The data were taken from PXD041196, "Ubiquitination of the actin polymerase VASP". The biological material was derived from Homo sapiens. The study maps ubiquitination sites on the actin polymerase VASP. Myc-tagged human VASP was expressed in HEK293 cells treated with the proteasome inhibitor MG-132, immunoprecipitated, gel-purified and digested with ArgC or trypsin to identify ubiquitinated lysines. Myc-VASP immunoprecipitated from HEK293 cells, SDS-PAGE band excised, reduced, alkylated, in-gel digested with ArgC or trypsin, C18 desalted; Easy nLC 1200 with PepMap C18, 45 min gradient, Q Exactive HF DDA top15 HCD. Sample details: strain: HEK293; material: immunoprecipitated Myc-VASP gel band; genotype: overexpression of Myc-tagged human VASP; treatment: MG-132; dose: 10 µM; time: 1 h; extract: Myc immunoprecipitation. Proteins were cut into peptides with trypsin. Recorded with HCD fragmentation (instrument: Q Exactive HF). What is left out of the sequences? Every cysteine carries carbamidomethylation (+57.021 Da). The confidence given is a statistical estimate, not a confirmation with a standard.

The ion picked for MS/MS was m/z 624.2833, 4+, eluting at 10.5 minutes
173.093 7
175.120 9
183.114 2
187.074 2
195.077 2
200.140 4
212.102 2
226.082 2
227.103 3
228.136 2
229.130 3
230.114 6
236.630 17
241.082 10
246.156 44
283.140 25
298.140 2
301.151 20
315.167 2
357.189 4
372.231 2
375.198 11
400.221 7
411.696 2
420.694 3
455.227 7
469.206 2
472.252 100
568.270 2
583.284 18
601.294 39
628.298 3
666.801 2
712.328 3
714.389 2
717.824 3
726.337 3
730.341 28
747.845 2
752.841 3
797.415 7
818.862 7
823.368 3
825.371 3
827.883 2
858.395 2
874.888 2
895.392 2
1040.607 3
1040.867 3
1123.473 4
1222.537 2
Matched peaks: y1 +R = 175.120, y2 +A = 246.156, y3 +E = 375.198, y4 +P = 472.252, y4 2+ = 236.630, y5 +E = 601.294, y6 +E = 730.341, y7 +Q = 858.395, b2 +AT = 173.093, b3 +Q = 301.151, b4 +V = 400.221, b8 = 895.392, b15 2+ = 818.862, y2-NH3 = 229.130, y3-H2O = 357.189, y4-NH3 = 455.227, y5-H2O = 583.284, y6-H2O = 712.328, y7-H2O 2+ = 420.694, b3-H2O = 283.140, b6-H2O = 568.270, b8-H3PO4 = 797.415, b14-H2O 2+ = 752.841, QV-CO internal = 200.140, TQ-H2O internal = 212.102, EP internal = 227.103, QV internal = 228.136, TQ internal = 230.114, PEA internal = 298.140, GEK internal = 315.167, PKDESA internal = 628.298
Candidate: ATQVGEKT[Phospho]PKDESANQEEPEAR
Match probability: 85%
Not ruled out: ATQVGEKTPKDES[Phospho]ANQEEPEAR 5%
Monoisotopic mass: 2493.1021 Da
Intensity explained: 87%
Protein match: Vasodilator-stimulated phosphoprotein (VASP, P50552)
Organism: Homo sapiens